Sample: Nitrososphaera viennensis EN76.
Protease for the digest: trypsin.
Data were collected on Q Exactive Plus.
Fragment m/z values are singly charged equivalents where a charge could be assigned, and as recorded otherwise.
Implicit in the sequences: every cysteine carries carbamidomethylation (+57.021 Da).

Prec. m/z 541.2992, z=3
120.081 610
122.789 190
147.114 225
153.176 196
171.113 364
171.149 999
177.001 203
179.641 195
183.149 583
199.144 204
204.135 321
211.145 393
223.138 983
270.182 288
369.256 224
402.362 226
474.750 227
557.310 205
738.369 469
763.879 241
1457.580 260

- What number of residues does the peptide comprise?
  It contains 15 residues.

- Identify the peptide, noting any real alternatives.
  VVAVFSAPLIEYEGK
ID confidence: very strong
Also possible: none

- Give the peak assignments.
  147.114 -> y_1 | 204.135 -> y_2 | 738.369 -> y_6 | 474.750 -> y_8^2 | 199.144 -> b_2 | 270.182 -> b_3 | 369.256 -> b_4 | 171.149 -> a_2 | 171.113 -> int VA | 183.149 -> int PL-CO | 211.145 -> int PL | 120.081 -> F immonium

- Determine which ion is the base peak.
  Ion: a_2. m/z: 171.149. Corresponds to the first 2 residues (VV), charge 1+, minus CO.

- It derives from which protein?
  Putative aspartokinase (NVIE_021110, A0A060HLL3), residues 39 to 53.

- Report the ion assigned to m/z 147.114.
  At m/z 147.114: y_1, corresponding to the last residue (K), charge 1+.